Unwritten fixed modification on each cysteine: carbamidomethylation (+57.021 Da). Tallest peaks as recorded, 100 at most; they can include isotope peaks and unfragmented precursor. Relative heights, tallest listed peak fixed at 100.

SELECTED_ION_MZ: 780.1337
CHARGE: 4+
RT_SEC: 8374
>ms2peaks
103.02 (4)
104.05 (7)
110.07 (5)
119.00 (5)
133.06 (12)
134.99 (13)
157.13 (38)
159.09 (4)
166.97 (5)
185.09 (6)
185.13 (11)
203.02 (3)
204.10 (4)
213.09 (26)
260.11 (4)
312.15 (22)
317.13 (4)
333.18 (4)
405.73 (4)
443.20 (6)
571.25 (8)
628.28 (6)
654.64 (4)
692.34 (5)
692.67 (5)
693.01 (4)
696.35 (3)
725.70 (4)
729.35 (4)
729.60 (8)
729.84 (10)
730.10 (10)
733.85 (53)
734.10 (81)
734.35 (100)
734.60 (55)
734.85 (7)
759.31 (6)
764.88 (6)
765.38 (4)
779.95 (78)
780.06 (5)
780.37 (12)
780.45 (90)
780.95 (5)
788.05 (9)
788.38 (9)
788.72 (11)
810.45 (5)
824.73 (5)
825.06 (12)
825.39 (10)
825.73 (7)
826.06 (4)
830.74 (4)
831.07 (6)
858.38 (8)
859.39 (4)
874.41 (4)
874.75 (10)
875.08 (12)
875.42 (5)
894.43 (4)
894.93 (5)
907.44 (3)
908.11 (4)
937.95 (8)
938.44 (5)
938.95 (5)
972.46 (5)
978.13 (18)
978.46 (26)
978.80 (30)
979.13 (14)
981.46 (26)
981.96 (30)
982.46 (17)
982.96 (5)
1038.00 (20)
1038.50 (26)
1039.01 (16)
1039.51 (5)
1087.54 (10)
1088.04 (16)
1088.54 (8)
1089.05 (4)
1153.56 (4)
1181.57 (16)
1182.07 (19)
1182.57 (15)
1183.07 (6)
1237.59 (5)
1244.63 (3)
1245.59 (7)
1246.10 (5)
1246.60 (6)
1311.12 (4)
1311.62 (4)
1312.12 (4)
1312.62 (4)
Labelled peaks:
104.05	Imm-M
110.07	Imm-H
157.13	a(2)
185.13	b(2)
312.15	PDV internal
317.13	MQG internal
333.18	y(3)
405.73	y(7)++
443.20	PDVM internal
571.25	PDVMQ internal
628.28	PDVMQG internal
654.64	y(17)+++
692.34	y(18)+++
692.67	y(18)+++ iso1
693.01	y(18)+++ iso2
696.35	y(12)++
733.85	y(26)++++
734.10	y(26)++++ iso1
734.35	y(26)++++ iso2
734.60	y(26)++++ iso3
764.88	y(13)++
765.38	y(13)++ iso1
788.05	y(21)+++
788.38	y(21)+++ iso1
788.72	y(21)+++ iso2
810.45	y(7)
830.74	y(22)+++
831.07	y(22)+++ iso1
874.41	y(23)+++
874.75	y(23)+++ iso1
875.08	y(23)+++ iso2
875.42	y(23)+++ iso3
894.43	y(15)++
894.93	y(15)++ iso1
907.44	y(24)+++
937.95	y(16)++
938.44	y(16)++ iso1
938.95	y(16)++ iso2
972.46	y(17)-H2O++
978.13	y(26)+++
978.46	y(26)+++ iso1
978.80	y(26)+++ iso2
979.13	y(26)+++ iso3
981.46	y(17)++
981.96	y(17)++ iso1
982.46	y(17)++ iso2
982.96	y(17)++ iso3
1038.00	y(18)++
1038.50	y(18)++ iso1
1039.01	y(18)++ iso2
1039.51	parent+++
1087.54	y(19)++
1088.04	y(19)++ iso1
1088.54	y(19)++ iso2
1089.05	y(19)++ iso3
1181.57	y(21)++
1182.07	y(21)++ iso1
1182.57	y(21)++ iso2
1183.07	y(21)++ iso3
1244.63	y(11)
1245.59	y(22)++
1246.10	y(22)++ iso1
1246.60	y(22)++ iso2
1311.12	y(23)++
1311.62	y(23)++ iso1
1312.12	y(23)++ iso2
1312.62	y(23)++ iso3
Suggested sequence: ALPDVMQGMVLSSMQHFSEAFHQVLGEK at M+1
Conf.: 90%
Not ruled out: none in contention
Modified residues: none
Molecular formula: C137H214N36O41S3
Theoretical neutral mass: 3115.4929 Da
Backbone bonds with an ion: 15 of 27
From protein: BCL11 transcription factor A (BCL11A, Q9H165)
Protein positions: 542-569

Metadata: The sample derives from Homo sapiens. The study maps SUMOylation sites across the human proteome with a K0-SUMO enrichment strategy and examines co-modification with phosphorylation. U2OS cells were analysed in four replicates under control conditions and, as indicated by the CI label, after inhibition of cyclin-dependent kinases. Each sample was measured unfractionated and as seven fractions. Digestion protease: trypsin. Which fragmentation method? HCD.